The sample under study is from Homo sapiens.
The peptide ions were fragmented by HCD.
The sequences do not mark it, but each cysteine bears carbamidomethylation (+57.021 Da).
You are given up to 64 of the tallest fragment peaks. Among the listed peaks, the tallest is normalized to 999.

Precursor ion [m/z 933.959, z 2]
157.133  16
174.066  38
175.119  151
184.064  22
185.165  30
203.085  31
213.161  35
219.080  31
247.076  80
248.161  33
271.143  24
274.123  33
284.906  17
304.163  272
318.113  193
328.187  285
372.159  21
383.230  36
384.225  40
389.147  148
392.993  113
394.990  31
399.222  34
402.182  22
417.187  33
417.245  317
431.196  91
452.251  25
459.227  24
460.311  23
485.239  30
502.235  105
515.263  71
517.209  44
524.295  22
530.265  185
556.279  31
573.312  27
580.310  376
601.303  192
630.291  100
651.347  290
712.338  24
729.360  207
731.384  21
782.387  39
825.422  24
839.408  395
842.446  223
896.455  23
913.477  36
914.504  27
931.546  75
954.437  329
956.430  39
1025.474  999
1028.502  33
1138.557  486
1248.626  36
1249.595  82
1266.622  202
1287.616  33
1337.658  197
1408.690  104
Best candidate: LVDMAAQIADGMAYIER
Probability correct: 99%
Chemical formula: C80H131N21O26S2; Theoretical neutral mass: 1865.9016 Da; Backbone bonds with an ion: 15 of 16; Protein: Tyrosine-protein kinase Yes (YES1, P07947); Species: Homo sapiens
Marked peaks: 175.119 = y1, 185.165 = a2, 203.085 = int. MA, 213.161 = b2, 219.080 = int. DM-CO, 247.076 = int. DM, 271.143 = int. AAQ, 274.123 = int. MAA, 304.163 = y2, 318.113 = int. DMA, 328.187 = b3, 384.225 = int. AAQI, 389.147 = int. DMAA, 402.182 = int. MAAQ, 417.245 = y3, 459.227 = b4, 530.265 = b5, 580.310 = y4, 601.303 = b6, 651.347 = y5, 712.338 = b7-NH3, 729.360 = b7, 782.387 = y6, 825.422 = b8-NH3, 839.408 = y7, 842.446 = b8, 896.455 = b9-NH3, 913.477 = b9, 954.437 = y8, 1025.474 = y9, 1028.502 = b10, 1138.557 = y10, 1249.595 = y11-NH3, 1266.622 = y11, 1287.616 = b13, 1337.658 = y12, 1408.690 = y13